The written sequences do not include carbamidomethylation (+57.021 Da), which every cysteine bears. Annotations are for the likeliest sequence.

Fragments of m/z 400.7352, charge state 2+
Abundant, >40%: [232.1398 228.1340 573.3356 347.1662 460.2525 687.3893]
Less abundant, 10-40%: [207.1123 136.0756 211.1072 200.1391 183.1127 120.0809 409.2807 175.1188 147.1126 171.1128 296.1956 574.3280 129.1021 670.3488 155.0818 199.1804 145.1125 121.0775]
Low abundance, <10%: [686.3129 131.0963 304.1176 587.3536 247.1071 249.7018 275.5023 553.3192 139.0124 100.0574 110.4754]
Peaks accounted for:
175.1188  y1
232.1398  y2
347.1662  y3
460.2525  y4
573.3356  y5
228.1340  b2
670.3488  y6-NH3
211.1072  b2-NH3
200.1391  a2
Proposed peptide: LNLIDGR (confidence 0.99)
Formula: C34H61N11O11 | Precursor mass error: +0.8 ppm | Neutral mass: 799.456 Da | Residues the ladder does not order: L1-N2

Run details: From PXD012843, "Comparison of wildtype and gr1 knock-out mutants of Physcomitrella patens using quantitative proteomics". The biological material was derived from Physcomitrium patens. The study asks how loss of the plastid/mitochondrial glutathione reductase GR1 affects the moss proteome and redox balance. Wild-type background (redox sensor line) and gr1 knockout protonema were metabolically labelled with 15N and mixed, under low light or after 1 h of high light, with one label swap per light condition. The sample: material: protonema; treatment: high light; time: 1 h; mixed genotypes: wild type background (plastid roGFP2 sensor line) and gr1 knockout. Protein cleavage by trypsin. Mass spectrometer: Q Exactive. Fragmentation method: HCD.